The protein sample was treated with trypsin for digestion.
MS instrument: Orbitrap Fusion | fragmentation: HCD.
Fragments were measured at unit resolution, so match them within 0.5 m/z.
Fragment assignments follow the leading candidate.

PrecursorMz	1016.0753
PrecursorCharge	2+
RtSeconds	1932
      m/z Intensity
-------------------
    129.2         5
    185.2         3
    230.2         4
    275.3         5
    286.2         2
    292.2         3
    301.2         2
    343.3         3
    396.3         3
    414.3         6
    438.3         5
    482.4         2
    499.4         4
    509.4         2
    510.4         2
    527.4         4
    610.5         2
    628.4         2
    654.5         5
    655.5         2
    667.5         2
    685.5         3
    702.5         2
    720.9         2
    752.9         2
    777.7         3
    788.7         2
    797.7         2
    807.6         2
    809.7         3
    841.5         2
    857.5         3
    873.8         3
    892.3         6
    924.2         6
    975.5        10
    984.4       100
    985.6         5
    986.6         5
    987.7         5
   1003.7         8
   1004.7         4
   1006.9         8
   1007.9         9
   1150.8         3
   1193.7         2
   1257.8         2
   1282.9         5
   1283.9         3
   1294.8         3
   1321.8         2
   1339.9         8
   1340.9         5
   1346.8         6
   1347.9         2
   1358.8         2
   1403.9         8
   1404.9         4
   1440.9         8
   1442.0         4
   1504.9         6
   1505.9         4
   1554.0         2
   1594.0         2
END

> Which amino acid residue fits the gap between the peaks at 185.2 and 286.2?
gap=101.0; residue=threonine (T); residue mass=101.0

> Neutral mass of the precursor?
By the relation M = (m/z − 1.00728) × 2, M is 2030.136 Da.

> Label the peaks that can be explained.
y2 at 275.3, y3 at 438.3, y6 at 807.6, y8 at 1003.7, y9 at 1150.8, y11 at 1346.8, y12 at 1403.9, y13 at 1504.9, y14^2+ at 809.7, y15^2+ at 873.8, y16^2+ at 924.2, b2 at 185.2, b3 at 286.2, b4 at 414.3, b5 at 527.4, b6 at 628.4, b7 at 685.5, b15 at 1594.0, y1-H2O at 129.2, y8-H2O at 985.6, b4-H2O at 396.3, b5-H2O at 509.4, b6-H2O at 610.5, b7-H2O at 667.5, a5 at 499.4, parent-H2O^2+ at 1006.9, parent-NH3^2+ at 1007.9, y8 isotope at 1004.7, y11 isotope at 1347.9, y12 isotope at 1404.9, y13 isotope at 1505.9

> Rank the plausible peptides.
1. LATQLTGPVM(ox)PVRNVYKK - 99%

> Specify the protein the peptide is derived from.
Large ribosomal subunit protein eL13 (RPL13, P26373), residues 146 to 163.

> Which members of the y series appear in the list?
y2, y3, y6, y8, y9, y11, y12, y13, y14, y15 and y16.